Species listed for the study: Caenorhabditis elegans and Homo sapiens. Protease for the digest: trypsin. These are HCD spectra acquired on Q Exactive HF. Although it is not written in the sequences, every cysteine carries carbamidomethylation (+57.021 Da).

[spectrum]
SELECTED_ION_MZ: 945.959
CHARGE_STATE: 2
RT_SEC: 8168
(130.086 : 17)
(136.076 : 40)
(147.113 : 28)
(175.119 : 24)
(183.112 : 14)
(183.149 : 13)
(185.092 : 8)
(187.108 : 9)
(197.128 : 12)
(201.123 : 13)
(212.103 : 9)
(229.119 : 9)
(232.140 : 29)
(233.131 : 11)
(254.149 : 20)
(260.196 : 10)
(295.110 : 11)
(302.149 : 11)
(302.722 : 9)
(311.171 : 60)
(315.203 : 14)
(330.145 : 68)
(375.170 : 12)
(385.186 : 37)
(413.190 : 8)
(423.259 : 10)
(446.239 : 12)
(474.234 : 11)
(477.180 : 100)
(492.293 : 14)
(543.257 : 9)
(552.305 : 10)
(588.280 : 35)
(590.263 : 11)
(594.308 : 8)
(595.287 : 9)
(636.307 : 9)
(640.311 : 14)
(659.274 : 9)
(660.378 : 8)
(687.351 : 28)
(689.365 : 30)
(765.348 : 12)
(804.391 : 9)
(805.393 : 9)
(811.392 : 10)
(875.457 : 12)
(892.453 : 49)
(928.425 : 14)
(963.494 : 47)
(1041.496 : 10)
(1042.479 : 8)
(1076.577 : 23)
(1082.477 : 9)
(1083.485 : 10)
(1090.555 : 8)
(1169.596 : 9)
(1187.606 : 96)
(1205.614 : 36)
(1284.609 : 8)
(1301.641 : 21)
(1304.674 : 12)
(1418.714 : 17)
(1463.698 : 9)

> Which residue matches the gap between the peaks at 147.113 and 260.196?
Subtraction gives 113.083, which matches the residue mass of leucine or isoleucine (L/I) (113.084).

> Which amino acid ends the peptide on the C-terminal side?
The residue is lysine (K).

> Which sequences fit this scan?
[-17.0265]-QAFM[+15.9949]LNPSQSVHEYLK
How sure: firm, 99%

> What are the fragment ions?
mz,ion
147.113,y1
260.196,y2
423.259,y3
552.305,y4
689.365,y5
875.457,y7
1090.555,y9
1187.606,y10
594.308,y10^2
1301.641,y11
330.145,b3
477.180,b4
590.263,b5
130.086,y1-NH3
1169.596,y10-H2O
1284.609,y11-NH3
640.311,b6-CH4SO
302.149,a3
375.170,int M[+15.9949]LN
543.257,int HEYL
636.307,int PSQSVH
136.076,immonium Y

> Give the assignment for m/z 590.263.
Ion: b5. m/z: 590.263. Corresponds to the first 5 residues (QAFML), charge 1+.